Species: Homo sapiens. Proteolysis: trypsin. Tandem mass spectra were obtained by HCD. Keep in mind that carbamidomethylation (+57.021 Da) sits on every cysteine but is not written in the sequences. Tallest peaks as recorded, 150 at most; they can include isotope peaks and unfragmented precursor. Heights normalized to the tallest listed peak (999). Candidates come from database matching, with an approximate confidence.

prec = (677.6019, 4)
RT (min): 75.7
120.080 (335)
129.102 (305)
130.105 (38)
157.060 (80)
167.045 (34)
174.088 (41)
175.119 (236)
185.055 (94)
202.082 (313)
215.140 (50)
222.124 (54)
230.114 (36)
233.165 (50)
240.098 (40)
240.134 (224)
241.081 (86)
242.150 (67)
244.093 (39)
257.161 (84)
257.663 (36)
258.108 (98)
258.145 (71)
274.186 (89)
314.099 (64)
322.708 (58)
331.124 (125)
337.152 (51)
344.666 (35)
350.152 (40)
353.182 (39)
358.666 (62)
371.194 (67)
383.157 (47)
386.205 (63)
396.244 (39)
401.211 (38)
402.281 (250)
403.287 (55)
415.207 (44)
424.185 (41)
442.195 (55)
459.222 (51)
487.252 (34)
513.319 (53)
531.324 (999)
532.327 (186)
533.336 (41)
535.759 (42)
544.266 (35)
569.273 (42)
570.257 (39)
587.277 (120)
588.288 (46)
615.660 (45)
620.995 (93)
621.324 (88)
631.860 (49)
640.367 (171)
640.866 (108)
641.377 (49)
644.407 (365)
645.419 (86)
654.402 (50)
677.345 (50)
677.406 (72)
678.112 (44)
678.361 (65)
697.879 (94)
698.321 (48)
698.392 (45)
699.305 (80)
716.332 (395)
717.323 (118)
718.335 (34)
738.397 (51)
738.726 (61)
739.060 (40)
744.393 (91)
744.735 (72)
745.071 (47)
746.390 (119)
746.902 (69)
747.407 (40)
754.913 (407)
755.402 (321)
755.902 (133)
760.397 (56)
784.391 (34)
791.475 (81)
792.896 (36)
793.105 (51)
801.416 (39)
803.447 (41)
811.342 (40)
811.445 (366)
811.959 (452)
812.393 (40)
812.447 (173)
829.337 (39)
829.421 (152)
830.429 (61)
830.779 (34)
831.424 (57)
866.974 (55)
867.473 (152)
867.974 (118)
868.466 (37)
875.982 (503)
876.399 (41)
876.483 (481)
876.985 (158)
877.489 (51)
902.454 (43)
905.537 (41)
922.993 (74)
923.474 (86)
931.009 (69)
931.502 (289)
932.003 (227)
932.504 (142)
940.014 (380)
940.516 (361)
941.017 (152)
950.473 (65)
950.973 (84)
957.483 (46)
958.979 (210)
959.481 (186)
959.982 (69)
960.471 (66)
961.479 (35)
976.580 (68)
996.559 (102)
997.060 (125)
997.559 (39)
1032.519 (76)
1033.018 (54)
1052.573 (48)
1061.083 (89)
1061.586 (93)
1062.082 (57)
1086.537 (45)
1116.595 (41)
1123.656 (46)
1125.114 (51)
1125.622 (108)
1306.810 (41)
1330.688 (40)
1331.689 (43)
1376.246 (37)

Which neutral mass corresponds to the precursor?
It is 2706.378 Da, since (m/z − 1.00728) × 4 gives that value.

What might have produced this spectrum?
SNEKQELQELNDRFANFIEKVR
Reliability: high

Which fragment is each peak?
120.080 imm F; 174.088 a2; 175.119 y1; 185.055 b2-17; 202.082 b2; 230.114 b4^2; 240.098 internal-QE-18; 240.134 internal-EK-18; 242.150 internal-LQ; 244.093 internal-NE; 257.161 y2-17; 258.108 internal-QE; 258.145 internal-EK; 274.186 y2; 314.099 b3-17; 322.708 y5^2; 331.124 b3; 350.152 b6-17^2; 353.182 internal-QEL-18; 358.666 b6^2; 371.194 internal-QEL; 386.205 internal-EKQ; 396.244 y6^2; 402.281 y3; 403.287 y3 13C; 415.207 b7^2; 442.195 b4-17; 459.222 b4; 513.319 y4-18; 531.324 y4; 532.327 y4 13C; 533.336 y4 13C2; 569.273 b5-18; 570.257 b5-17; 587.277 b5; 631.860 y10-17^2; 640.367 y10^2; 640.866 y10^2 13C; 644.407 y5; 697.879 y11^2; 698.321 b6-18; 699.305 b6-17; 716.332 b6; 746.390 y12-17^2; 754.913 y12^2; 791.475 y6; 792.896 b13^2; 793.105 y19^3; 811.445 y13^2; 812.393 b7-17; 829.421 b7; 830.429 b7 13C; 866.974 y14-18^2; 875.982 y14^2; 876.483 y14^2 13C; 876.985 y14^2 13C2; 877.489 y14^2 13C3; 905.537 y7; 1116.595 y18-17^2